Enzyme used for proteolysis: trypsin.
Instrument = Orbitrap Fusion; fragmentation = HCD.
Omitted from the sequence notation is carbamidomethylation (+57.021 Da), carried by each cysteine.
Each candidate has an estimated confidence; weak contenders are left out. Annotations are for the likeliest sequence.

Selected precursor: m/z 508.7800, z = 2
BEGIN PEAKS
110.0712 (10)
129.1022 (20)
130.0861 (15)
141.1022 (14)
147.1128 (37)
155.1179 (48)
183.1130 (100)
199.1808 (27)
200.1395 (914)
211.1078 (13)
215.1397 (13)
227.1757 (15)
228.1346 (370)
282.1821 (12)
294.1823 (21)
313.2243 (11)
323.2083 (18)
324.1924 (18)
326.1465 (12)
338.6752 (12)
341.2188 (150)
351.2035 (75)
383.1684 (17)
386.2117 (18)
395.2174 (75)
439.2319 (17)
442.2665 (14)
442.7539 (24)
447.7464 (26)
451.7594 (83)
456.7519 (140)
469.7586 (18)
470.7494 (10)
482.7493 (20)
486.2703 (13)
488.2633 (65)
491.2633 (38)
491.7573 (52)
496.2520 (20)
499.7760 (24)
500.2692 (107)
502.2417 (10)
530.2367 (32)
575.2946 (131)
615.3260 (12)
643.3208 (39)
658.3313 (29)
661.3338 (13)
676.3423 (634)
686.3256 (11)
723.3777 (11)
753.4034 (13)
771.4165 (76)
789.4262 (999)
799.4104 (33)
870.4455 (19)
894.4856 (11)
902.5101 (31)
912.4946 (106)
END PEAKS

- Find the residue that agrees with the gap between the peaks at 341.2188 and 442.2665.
  Peak-to-peak difference 101.0477; matches threonine (T), residue mass 101.0477.

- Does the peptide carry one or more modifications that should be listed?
  No modifications to list.

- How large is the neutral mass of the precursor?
  It is 1015.545 Da, since (m/z − 1.00728) × 2 gives that value.

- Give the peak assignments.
  * 147.1128 = y1+
* 294.1823 = y2+
* 351.2035 = y3+
* 488.2633 = y4+
* 575.2946 = y5+
* 676.3423 = y6+
* 338.6752 = y6++
* 789.4262 = y7+
* 395.2174 = y7++
* 902.5101 = y8+
* 451.7594 = y8++
* 228.1346 = b2+
* 341.2188 = b3+
* 442.2665 = b4+
* 723.3777 = b7+
* 870.4455 = b8+
* 129.1022 = y1-H2O+
* 130.0861 = y1-NH3+
* 658.3313 = y6-H2O+
* 771.4165 = y7-H2O+
* 386.2117 = y7-H2O++
* 442.7539 = y8-H2O++
* 211.1078 = b2-NH3+
* 323.2083 = b3-H2O+
* 324.1924 = b3-NH3+
* 200.1395 = a2+
* 313.2243 = a3+
* 499.7760 = precursor-H2O++
* 500.2692 = precursor-NH3++
* 199.1808 = internal LL-CO
* 215.1397 = internal LT
* 227.1757 = internal LL
* 326.1465 = internal TSH
* 383.1684 = internal TSHG
* 439.2319 = internal LTSH
* 110.0712 = immonium H

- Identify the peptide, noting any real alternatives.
  NLLTSHGFK
Match confidence: almost certain, 99%

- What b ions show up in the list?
  b2, b3, b4, b7 and b8.

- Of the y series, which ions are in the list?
  y1, y2, y3, y4, y5, y6, y7 and y8.

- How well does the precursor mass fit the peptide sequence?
  Computed m/z 508.7798, giving +0.4 ppm error.